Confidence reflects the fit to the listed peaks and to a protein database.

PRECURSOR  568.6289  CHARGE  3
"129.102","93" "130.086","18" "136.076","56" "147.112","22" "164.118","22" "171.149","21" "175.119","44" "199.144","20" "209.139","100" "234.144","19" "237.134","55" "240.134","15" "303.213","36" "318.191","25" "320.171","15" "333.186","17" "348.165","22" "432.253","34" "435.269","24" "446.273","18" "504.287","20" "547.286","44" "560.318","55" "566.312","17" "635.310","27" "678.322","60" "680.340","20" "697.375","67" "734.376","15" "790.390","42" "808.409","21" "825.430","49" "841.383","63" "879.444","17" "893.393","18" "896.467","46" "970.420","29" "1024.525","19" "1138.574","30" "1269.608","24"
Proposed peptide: HVVVMNQAQHNLASR, very strong
Modifications: none
Chemical formula: C71H118N26O21S
Calculated monoisotopic mass: 1702.8686 Da
Error: -2.2 ppm
Bond coverage: 11 of 14
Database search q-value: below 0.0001
Source protein: PIEZO1_2 (MEDL_60179, A0A8S3US26)
Measured neutral mass: 1702.865 Da
Order not shown by the fragments: H1-V2, A13-S14
Peak assignments:
209.139,a2
697.375,y6
560.318,y5
237.134,b2
825.430,y7
896.467,y8
175.119,y1
790.390,b7-H2O
1138.574,y10
635.310,y11^2
318.191,b3-H2O
435.269,b4
1269.608,y11
171.149,int. VV-CO
808.409,b7
199.144,int. VV
680.340,y6-NH3
1024.525,y9
446.273,y4
879.444,b8
566.312,b5
333.186,y3
734.376,y13^2

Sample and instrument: Organism: Mytilus edulis. Sample conditions: material: digestive gland mitochondria; extract: phosphoprotein enrichment; treatment: hypoxia-reoxygenation (10 min anoxia, 15 min reoxygenation). Proteolytic enzyme: trypsin. The measurements were made on Q Exactive.